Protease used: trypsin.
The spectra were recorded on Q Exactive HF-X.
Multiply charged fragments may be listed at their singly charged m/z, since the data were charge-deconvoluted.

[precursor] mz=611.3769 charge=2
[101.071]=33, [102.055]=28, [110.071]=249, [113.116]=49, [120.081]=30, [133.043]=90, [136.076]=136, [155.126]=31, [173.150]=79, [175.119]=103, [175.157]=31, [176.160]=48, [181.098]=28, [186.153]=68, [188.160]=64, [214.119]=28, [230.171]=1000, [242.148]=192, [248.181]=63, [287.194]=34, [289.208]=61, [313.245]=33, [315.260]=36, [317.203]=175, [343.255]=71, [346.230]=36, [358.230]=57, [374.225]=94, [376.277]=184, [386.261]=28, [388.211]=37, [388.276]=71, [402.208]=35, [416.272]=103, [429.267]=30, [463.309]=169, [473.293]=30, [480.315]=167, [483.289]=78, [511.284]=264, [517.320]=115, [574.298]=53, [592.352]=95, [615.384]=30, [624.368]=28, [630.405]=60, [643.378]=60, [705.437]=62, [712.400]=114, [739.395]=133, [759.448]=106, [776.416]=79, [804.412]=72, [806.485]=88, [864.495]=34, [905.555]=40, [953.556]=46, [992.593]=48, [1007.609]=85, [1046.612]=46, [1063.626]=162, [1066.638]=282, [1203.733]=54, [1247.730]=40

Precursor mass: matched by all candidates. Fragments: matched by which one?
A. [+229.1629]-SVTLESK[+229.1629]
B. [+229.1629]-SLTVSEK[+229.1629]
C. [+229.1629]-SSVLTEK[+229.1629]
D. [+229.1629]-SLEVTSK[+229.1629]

A; [+229.1629]-SVTLESK[+229.1629]. Looking at matched b and y ions, we get 11 for A, 5 for B, 3 for C and 5 for D.

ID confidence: near certain
Fragment annotation: cleaved tag (230.171); y1 (376.277); b1 (317.203); y2 (463.309); b3 (517.320); b5 (759.448); b2 (416.272); y3 (592.352); y5 (806.485); a2 (388.276); y4 (705.437); a1 (289.208); b4 (630.405); y6 (905.555); immonium E (102.055)